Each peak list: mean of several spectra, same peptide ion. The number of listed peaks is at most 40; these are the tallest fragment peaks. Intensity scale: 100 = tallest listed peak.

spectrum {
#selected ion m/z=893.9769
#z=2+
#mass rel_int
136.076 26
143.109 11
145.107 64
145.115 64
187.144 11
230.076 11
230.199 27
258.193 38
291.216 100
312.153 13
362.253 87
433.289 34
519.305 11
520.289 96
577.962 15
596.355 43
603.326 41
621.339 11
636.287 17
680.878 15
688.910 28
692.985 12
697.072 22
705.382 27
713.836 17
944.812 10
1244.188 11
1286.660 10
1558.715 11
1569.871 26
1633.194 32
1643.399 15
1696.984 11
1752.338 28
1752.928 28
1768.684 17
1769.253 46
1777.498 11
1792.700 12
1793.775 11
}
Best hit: (+144.10)-LFDTIDNLDYAAK(+144.10)
Confidence: near certain
Mods: an iTRAQ 4-plex tag on the N-terminus and an iTRAQ 4-plex tag on K13 | Chemical formula: C76[13C]6H127N17[15N]2O25 | Monoisotopic mass: 1785.9393 Da | Residues whose order the peaks leave open: F2-D3, I5-D9
Fragment ions: immonium Y at 136.08 | whole tag at 145.11 | int(DN) at 230.08 | a1+ at 230.20 | b1+ at 258.19 | y1+ at 291.22 | y2+ at 362.25 | y3+ at 433.29 | b3+ at 520.29 | y4+ at 596.36 | b4-H2O+ at 603.33 | b4+ at 621.34

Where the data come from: The sample was obtained from Arabidopsis thaliana. Precursors were fragmented using HCD.